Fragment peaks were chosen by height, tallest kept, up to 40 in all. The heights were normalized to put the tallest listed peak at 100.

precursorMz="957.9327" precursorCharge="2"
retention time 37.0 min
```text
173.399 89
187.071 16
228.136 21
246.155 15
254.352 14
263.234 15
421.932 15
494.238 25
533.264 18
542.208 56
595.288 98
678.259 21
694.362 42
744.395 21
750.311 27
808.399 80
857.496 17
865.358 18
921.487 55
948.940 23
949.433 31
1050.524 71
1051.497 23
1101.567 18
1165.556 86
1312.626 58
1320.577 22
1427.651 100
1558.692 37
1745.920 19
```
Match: GLGEMDFDELNVTTM(ox)AR
Match probability: 99%
Modifications: oxidation on M15; Theoretical neutral mass: 1913.8499 Da; Protein match: DNA topoisomerase (ATP-hydrolyzing) (gyrBR, A0A0D8FW09); Protein positions: 579-595; Measured neutral mass: 1913.851 Da; Residues the ladder does not order: G1-G3, T14-M15, A16-R17
Peak annotations: 246.155 y2 +AR, 494.238 y4 +TM(ox), 595.288 y5 +T, 694.362 y6 +V, 808.399 y7 +N, 921.487 y8 +L, 1050.524 y9 +E, 1165.556 y10 +D, 1312.626 y11 +F, 1427.651 y12 +D, 1558.692 y13 +M, 228.136 b3 +GLG, 750.311 b7, 1320.577 b12, 948.940 precursor-H2O^2+, 949.433 precursor-NH3^2+, 187.071 int(GE)

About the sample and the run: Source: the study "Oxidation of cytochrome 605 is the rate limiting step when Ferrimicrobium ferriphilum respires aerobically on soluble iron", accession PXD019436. This sample is of Ferrimicrobium acidiphilum DSM 19497 origin. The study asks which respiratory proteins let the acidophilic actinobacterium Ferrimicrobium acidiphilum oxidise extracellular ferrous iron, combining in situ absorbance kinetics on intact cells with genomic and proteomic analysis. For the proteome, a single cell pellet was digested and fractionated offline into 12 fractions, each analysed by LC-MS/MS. Experimental condition: run type: fraction series; strain: DSM 19497; material: cells; fraction: basic reverse phase fraction 08. Proteins were cut into peptides with trypsin. Instrument used: Orbitrap Fusion. Fragmentation used: HCD.